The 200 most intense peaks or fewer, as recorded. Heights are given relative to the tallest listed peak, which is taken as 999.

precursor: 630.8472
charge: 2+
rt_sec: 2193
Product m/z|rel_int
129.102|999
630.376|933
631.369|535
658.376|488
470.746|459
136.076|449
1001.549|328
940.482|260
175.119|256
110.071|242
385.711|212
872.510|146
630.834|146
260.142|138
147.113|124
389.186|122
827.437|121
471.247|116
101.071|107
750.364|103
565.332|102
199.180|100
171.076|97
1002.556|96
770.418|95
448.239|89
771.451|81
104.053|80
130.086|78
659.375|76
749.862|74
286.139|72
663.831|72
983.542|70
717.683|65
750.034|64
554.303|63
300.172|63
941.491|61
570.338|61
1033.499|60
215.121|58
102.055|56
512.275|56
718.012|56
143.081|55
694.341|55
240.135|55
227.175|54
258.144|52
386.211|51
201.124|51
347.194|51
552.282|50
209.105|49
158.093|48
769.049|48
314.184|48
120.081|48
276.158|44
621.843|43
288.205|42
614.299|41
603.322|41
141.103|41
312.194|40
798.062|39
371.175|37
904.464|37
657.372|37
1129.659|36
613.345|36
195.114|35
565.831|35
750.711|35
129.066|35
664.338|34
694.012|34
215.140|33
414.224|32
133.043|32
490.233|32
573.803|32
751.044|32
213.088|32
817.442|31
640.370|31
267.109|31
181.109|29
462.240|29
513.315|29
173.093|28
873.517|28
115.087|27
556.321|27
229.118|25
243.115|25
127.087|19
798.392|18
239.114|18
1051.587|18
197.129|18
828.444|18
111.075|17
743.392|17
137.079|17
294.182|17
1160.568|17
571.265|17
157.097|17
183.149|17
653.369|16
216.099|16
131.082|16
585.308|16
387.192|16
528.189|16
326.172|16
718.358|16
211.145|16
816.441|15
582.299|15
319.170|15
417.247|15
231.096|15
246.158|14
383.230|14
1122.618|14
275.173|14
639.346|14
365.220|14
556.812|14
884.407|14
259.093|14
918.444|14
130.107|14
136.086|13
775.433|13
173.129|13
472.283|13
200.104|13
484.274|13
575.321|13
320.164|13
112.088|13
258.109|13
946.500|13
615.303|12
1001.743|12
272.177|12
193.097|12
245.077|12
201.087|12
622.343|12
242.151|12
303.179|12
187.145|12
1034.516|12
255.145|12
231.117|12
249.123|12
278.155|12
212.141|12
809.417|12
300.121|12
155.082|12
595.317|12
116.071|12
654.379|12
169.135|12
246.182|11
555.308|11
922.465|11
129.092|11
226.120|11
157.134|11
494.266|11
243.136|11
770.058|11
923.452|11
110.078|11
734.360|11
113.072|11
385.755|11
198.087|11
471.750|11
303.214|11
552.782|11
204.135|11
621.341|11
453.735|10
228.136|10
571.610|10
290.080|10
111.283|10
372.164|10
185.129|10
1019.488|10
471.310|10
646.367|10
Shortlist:
1) MKETIPLTAEK (99%)
Mods: none | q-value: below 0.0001 | From protein: G1/S-specific cyclin-D1 (CCND1, P24385) | Species: Homo sapiens
Interpreted peaks: imm(E) (102.06), imm(M) (104.05), y1-H2O (129.10), y1-NH3 (130.09), y1-H2O isotope (130.11), y1 (147.11), b2-NH3 (243.12), y2-H2O (258.14), b2 (260.14), y2 (276.16), internal TIP-H2O (294.18), internal TIP (312.19), y3 (347.19), b3-H2O (371.18), b3-NH3 (372.16), internal PLTA (383.23), b3 (389.19), y4 (448.24), a4 (462.24), b9-H2O++ (484.27), b4 (490.23), internal PLTAE (512.28), y10-H2O++ (556.32), y10-NH3++ (556.81), y10++ (565.33), y10++ isotope (565.83), a5 (575.32), b5-H2O (585.31), b5 (603.32), prec-H2O++ (621.84), prec-H2O++ isotope (622.34), y6-H2O (640.37), y6 (658.38), y6 isotope (659.38), y7 (771.45), y8 (872.51), y8 isotope (873.52), y9-H2O (983.54), y9 (1001.55), y9 isotope (1002.56), y10 (1129.66)

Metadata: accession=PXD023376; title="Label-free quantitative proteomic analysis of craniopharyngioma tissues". Sampled organism(s): Homo sapiens. The enzyme used for digestion was trypsin. Run on Q Exactive Plus, fragmented with HCD.